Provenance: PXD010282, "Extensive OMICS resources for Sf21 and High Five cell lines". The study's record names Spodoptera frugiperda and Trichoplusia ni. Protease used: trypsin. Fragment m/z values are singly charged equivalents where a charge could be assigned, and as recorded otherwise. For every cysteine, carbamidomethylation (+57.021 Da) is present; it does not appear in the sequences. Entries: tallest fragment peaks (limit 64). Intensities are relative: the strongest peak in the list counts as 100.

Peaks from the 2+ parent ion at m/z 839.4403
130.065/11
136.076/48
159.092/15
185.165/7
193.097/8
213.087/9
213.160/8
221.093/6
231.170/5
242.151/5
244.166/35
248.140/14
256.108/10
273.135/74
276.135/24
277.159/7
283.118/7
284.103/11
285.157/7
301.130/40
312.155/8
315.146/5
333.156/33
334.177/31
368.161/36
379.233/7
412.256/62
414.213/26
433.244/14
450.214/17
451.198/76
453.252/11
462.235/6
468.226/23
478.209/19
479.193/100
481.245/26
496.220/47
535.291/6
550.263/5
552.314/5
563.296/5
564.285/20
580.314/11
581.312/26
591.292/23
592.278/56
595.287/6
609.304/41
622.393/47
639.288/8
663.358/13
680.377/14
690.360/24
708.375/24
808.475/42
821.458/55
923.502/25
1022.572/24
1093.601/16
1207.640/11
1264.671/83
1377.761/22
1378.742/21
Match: NWLGNAVDWPLPAPK [almost certain, 99%]
Molecular formula: C80H116N20O20
Calculated mass: 1676.8675 Da
Source protein: ATP-dependent RNA helicase SUV3 homolog, mitochondrial (LOC113507685, A0A7E5WZT4)
Measured neutral mass: 1676.866 Da
Annotation: 159.092 is imm. W; 244.166 is y2; 273.135 is a2; 283.118 is b2-H2O; 284.103 is b2-NH3; 285.157 is int LGN; 301.130 is b2; 379.233 is int PLPA; 412.256 is y4; 414.213 is b3; 453.252 is y8-H2O 2+; 622.393 is y6; 639.288 is b6-NH3; 680.377 is y13-H2O 2+; 808.475 is y7; 923.502 is y8; 1022.572 is y9; 1093.601 is y10; 1207.640 is y11; 1264.671 is y12; 1377.761 is y13